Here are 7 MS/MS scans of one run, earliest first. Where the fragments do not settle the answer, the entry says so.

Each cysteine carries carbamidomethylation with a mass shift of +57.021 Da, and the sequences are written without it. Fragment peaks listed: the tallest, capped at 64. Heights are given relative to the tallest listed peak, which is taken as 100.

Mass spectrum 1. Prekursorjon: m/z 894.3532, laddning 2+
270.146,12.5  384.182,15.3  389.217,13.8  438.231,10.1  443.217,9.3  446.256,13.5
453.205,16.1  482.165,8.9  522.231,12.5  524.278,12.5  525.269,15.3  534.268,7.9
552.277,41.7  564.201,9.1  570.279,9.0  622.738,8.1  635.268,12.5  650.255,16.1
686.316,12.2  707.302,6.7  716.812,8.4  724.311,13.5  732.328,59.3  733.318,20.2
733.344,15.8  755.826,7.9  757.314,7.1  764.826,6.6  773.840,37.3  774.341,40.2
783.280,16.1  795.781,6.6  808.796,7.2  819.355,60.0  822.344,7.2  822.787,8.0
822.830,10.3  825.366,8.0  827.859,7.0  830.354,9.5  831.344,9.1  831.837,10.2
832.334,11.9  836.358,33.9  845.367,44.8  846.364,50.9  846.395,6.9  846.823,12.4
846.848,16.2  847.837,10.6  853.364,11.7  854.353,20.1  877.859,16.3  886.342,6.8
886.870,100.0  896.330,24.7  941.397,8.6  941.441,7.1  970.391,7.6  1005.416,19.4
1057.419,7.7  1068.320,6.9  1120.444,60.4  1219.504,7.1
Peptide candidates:
1) SS[Phospho]INSVDGESPNGSSDR | 50%
2) S[Phospho]SINSVDGESPNGSSDR | 45%
3) SSINS[Phospho]VDGESPNGSSDR | 5%
What each peak is (first sequence): 1120.444 [y11+] | 819.355 [y8+] | 732.328 [y7+] | 845.367 [p-H3PO4++] | 1005.416 [y10+] | 650.255 [b6-H2O+] | 783.280 [b7+] | 384.182 [b4-H3PO4+] | 270.146 [b3-H3PO4+] | 635.268 [y6+] | 570.279 [b6-H3PO4+] | 482.165 [b4+] | 1219.504 [y12+]

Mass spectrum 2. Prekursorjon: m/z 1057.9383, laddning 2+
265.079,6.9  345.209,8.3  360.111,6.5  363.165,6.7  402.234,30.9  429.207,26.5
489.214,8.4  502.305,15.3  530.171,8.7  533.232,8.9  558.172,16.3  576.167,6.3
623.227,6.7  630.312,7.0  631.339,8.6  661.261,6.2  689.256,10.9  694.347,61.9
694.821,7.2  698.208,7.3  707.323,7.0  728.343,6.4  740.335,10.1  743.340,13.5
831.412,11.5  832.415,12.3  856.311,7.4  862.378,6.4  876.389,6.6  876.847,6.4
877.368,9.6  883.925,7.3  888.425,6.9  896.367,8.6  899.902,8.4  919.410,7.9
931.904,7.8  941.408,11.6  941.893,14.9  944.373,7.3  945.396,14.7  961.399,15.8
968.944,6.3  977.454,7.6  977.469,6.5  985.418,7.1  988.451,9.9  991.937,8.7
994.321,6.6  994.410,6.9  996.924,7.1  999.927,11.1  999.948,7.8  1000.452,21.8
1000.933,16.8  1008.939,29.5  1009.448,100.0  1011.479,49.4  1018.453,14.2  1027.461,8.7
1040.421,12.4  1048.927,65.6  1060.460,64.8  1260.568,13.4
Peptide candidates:
1) ESEDDLNKES[Phospho]EEEVGPTK | 90%
Mods: phosphorylation on S10 | Elemental formula: C82H132N21O42P | Calculated mass: 2113.8576 Da | Cleavages seen: 6 of 17
What each peak is: 1048.927 [p-H2O++] | 1060.460 [b9+] | 402.234 [y4+] | 1008.939 [p-H3PO4++] | 558.172 [b5-H2O+] | 689.256 [b6+] | 345.209 [y3+] | 888.425 [y8+] | 876.389 [y15-H2O++] | 876.847 [y15-NH3++] | 576.167 [b5+] | 661.261 [a6+]

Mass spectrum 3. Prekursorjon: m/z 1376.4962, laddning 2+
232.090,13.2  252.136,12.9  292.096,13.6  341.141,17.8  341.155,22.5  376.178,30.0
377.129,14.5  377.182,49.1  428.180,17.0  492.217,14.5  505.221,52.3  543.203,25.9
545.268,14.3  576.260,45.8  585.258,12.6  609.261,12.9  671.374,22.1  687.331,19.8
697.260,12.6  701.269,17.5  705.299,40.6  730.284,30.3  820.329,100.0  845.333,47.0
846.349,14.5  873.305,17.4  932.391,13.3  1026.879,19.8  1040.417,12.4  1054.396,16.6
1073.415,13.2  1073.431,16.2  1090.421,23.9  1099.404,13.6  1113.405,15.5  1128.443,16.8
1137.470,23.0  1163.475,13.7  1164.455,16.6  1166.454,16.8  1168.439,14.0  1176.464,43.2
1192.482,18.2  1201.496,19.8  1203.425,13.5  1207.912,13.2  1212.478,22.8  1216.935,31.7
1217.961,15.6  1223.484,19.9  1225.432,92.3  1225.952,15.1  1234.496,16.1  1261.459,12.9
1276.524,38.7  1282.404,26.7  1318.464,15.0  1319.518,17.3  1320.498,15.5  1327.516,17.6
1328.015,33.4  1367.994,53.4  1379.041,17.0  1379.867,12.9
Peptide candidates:
1) SSGAPQDSDSSATCS[Phospho]ADEVDEAEGGDK | 55%
2) SSGAPQDSDSSAT[Phospho]CSADEVDEAEGGDK | 25%
3) none of these | 20%
What each peak is (first sequence): 820.329 [y8+] | 1225.432 [y23++] | 1367.994 [p-NH3++] | 505.221 [y5+] | 845.333 [b9+] | 576.260 [y6+] | 1176.464 [y23-H3PO4++] | 705.299 [y7+] | 1328.015 [p-H3PO4++ isotope] | 1216.935 [y23-NH3++] | 730.284 [b8+] | 376.178 [y4+] | 543.203 [internal PQDSD] | 1090.421 [b12+] | 341.141 [internal PQD] | 1327.516 [p-H3PO4++] | 1234.496 [y12+] | 377.129 [internal SDSS] | 1163.475 [y11+] | 232.090 [b3+] | 1073.415 [b12-NH3+]

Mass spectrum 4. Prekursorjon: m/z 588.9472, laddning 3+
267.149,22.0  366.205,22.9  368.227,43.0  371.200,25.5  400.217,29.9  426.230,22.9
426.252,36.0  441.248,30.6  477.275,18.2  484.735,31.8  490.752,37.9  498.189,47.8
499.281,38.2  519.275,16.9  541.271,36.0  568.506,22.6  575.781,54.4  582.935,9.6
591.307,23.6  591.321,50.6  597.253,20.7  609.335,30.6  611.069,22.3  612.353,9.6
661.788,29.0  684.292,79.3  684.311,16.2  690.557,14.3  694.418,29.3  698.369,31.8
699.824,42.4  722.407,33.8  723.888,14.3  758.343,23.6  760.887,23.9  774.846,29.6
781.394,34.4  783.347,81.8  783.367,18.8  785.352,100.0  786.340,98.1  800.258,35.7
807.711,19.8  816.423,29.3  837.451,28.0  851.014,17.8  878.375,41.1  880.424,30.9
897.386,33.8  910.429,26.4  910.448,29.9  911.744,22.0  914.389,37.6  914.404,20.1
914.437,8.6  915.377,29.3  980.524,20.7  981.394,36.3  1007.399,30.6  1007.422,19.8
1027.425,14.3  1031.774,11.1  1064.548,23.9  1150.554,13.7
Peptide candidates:
1) KAPAGPSLEETSVSS[Phospho]PK | 90%
2) KAPAGPSLEETSVS[Phospho]SPK | 10%
Mods: phosphorylation on S15 | Elemental formula: C72H122N19O30P | Calculated mass: 1763.8343 Da | Cleavages seen: 9 of 16
What each peak is (first sequence): 785.352 [y7+] | 684.292 [y6+] | 575.781 [b12-H2O++] | 591.321 [b7-H2O+] | 498.189 [y4+] | 368.227 [b4+] | 499.281 [y5-H3PO4+] | 490.752 [b10++] | 914.389 [y8+] | 541.271 [b11++] | 722.407 [b8+] | 609.335 [b7+] | 400.217 [y4-H3PO4+] | 774.846 [y15-NH3++] | 694.418 [a8+] | 816.423 [y8-H3PO4+] | 661.788 [y12-H2O++] | 760.887 [b16-H3PO4++] | 426.230 [b9++] | 597.253 [y5+] | 980.524 [b10+] | 783.367 [y15++] | 1150.554 [b12-H2O+] | 582.935 [p-H2O+++]

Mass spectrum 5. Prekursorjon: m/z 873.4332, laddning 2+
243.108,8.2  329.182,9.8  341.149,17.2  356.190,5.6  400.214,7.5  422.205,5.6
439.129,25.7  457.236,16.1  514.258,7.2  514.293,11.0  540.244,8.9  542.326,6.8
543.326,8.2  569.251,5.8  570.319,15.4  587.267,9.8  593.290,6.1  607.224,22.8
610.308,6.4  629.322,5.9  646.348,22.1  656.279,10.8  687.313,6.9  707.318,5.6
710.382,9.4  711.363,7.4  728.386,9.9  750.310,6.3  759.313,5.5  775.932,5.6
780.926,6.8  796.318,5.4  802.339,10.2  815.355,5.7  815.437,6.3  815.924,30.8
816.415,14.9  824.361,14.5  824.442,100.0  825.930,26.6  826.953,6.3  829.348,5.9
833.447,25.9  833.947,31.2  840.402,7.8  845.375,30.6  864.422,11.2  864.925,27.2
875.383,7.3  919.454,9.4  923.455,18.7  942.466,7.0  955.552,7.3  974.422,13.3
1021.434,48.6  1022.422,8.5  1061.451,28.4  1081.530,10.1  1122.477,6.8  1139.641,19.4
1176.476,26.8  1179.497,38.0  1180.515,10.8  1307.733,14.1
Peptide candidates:
1) DRS[Phospho]PAPSPVLPSSSLR | 90%
Mods: phosphorylation on S3 | Elemental formula: C71H121N22O27P | Calculated mass: 1744.8509 Da | Cleavages seen: 5 of 15
What each peak is: 824.442 [p-H3PO4++] | 815.924 [y15++] | 864.925 [p-NH3++] | 439.129 [b3+] | 607.224 [b5+] | 646.348 [y6+] | 1139.641 [y11+] | 570.319 [y11++] | 1307.733 [y13+] | 864.422 [p-H2O++] | 955.552 [y9+] | 629.322 [y6-NH3+]

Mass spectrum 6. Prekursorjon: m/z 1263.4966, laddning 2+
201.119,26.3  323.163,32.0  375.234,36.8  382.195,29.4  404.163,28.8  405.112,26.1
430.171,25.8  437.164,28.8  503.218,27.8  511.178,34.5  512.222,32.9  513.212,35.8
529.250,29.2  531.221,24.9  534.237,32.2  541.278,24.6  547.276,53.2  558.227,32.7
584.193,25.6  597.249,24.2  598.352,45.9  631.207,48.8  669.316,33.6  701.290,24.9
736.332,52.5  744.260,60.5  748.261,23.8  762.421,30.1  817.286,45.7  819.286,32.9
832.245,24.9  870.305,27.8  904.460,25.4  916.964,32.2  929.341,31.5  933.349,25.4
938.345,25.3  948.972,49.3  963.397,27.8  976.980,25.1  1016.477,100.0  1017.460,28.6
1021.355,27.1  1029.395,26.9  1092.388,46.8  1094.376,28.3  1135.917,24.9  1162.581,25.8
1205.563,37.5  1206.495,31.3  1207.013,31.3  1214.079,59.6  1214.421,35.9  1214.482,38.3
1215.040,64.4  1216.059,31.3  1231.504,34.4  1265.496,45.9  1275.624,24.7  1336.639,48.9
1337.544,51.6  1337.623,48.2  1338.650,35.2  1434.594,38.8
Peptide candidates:
1) M[Oxidation]GAQQDDGSDAPPGS[Phospho]PDWAGDVTR | 90%
Mods: oxidation on M1 and phosphorylation on S15 | Elemental formula: C99H149N30O44PS | Calculated mass: 2524.9802 Da | Cleavages seen: 8 of 23
What each peak is: 1016.477 [y9+] | 744.260 [b7-H2O+] | 547.276 [y5+] | 1337.544 [y12+] | 1336.639 [y13-H3PO4+] | 631.207 [internal PPGS[Phospho]PD] | 1092.388 [b11+] | 1434.594 [y13+] | 375.234 [y3+] | 819.286 [b8+] | 404.163 [b4+] | 1021.355 [b10+] | 430.171 [internal DWAG]

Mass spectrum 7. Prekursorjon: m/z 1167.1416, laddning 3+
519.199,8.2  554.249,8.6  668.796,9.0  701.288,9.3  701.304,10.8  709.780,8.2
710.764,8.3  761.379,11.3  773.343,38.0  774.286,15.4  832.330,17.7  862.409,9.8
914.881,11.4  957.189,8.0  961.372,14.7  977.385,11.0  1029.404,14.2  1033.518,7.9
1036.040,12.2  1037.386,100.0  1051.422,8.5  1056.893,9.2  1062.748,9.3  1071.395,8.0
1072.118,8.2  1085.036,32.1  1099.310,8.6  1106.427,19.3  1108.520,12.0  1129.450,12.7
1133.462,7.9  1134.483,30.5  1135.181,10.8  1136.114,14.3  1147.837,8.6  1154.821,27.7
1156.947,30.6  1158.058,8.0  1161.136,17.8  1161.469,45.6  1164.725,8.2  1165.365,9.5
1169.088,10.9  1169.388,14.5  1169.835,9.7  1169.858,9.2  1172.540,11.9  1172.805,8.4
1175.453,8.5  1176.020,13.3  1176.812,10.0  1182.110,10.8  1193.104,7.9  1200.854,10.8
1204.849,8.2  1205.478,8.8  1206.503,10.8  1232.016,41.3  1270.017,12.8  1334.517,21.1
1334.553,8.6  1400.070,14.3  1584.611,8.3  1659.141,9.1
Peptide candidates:
1) ALEEEEMEQVGQAEHLEEEHDPS[Phospho]PEEQDR | 90%
Mods: phosphorylation on S23 | Elemental formula: C139H212N39O63PS | Calculated mass: 3498.4042 Da | Cleavages seen: 7 of 28
What each peak is: 1037.386 [y8+] | 1161.469 [p-NH3+++] | 1232.016 [b21++] | 773.343 [y6+] | 1134.483 [p-H3PO4+++] | 1161.136 [p-H2O+++] | 832.330 [b7+] | 774.286 [y12++] | 961.372 [b8+] | 1400.070 [y23++] | 1270.017 [y21++] | 914.881 [y15-H3PO4++] | 701.304 [b6+] | 1062.748 [y26+++] | 554.249 [b5-H2O+] | 1334.553 [y22++] | 1584.611 [y26-H2O++] | 519.199 [y8++]

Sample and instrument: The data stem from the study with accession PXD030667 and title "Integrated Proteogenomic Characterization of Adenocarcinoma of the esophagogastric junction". Taxonomy: Homo sapiens. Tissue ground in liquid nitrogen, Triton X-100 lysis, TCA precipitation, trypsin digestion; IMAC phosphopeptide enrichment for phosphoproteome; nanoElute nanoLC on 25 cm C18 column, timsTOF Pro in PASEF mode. The digesting enzyme was trypsin.